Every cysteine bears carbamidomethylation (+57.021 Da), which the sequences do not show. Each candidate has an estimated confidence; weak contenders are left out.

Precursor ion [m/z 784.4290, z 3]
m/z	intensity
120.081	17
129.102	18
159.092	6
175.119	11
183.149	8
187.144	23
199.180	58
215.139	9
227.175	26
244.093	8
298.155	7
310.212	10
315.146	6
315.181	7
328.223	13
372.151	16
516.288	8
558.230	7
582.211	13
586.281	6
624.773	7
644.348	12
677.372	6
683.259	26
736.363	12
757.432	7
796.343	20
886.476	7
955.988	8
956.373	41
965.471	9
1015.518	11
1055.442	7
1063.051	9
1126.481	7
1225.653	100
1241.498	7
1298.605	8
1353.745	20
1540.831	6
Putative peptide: LITIN[Deamidated]QQWKPIEELQNVQR (prob. 0.45); LITINQ[Deamidated]QWKPIEELQNVQR (prob. 0.30); LITINQQ[Deamidated]WKPIEELQNVQR (prob. 0.25)
The doubt is over which residue is modified.
Protein match: Normal mucosa of esophagus-specific gene 1 protein (NMES1, Q9C002)
Precursor neutral mass: 2350.265 Da
Identified fragments (top candidate): 175.119 -> y1 +R, 516.288 -> y4 +NVQ, 644.348 -> y5 +Q, 757.432 -> y6 +L, 886.476 -> y7 +E, 1015.518 -> y8 +E, 1225.653 -> y10 +PI, 1353.745 -> y11 +K, 677.372 -> y11^2, 955.988 -> y15^2, 1063.051 -> y17^2 +TI, 227.175 -> b2 +LI, 328.223 -> b3 +T, 310.212 -> b3-H2O, 199.180 -> a2, 187.144 -> int. IT-CO, 215.139 -> int. IT, 244.093 -> int. N[Deamidated]Q, 315.146 -> int. QW, 315.181 -> int. WK, 372.151 -> int. N[Deamidated]QQ, 558.230 -> int. N[Deamidated]QQW, 159.092 -> immonium W

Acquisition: Derived from Homo sapiens. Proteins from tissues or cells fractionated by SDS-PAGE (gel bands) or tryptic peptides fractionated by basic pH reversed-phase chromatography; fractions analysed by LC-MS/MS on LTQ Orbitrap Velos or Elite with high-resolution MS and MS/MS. Proteins were cut into peptides with trypsin. MS/MS fragmentation: HCD.